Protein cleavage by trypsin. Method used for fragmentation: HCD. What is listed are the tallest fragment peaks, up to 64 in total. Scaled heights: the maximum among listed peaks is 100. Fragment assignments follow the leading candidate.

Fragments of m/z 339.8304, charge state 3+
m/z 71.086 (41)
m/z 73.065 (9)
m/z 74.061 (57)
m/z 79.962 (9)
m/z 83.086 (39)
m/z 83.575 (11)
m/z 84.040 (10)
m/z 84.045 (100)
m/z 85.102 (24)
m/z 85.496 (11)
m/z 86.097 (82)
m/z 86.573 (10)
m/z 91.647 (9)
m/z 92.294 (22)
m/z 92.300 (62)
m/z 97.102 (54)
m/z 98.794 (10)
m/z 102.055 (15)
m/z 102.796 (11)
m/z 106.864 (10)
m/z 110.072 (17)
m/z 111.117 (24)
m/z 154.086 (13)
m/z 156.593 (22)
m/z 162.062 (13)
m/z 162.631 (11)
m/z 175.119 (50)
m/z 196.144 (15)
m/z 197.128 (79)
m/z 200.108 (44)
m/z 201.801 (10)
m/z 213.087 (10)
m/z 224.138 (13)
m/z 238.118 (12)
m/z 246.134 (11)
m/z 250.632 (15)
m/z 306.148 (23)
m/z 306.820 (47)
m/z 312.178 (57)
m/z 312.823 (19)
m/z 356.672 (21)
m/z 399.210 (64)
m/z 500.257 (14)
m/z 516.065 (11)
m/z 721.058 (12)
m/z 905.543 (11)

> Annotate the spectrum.
y1 (175.119), y2 (312.178), y2 2+ (156.593), y3 (399.210), y3 2+ (200.108), y4 (500.257), y4 2+ (250.632), y5-H2O 2+ (306.148), b2-H2O (224.138), T immonium (74.061), E-H2O immonium (84.045), L/I immonium (86.097), E immonium (102.055), H immonium (110.072)

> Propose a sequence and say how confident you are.
QLM[Oxidation]ETSHR (very likely, 95%)

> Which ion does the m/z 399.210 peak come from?
At m/z 399.210: y3, corresponding to the last 3 residues (SHR), charge 1+.

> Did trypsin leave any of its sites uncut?
It has none.

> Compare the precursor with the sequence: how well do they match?
That is an error of -1.5 ppm, since the calculated m/z is 339.8309.

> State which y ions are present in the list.
y1, y2, y3 and y4.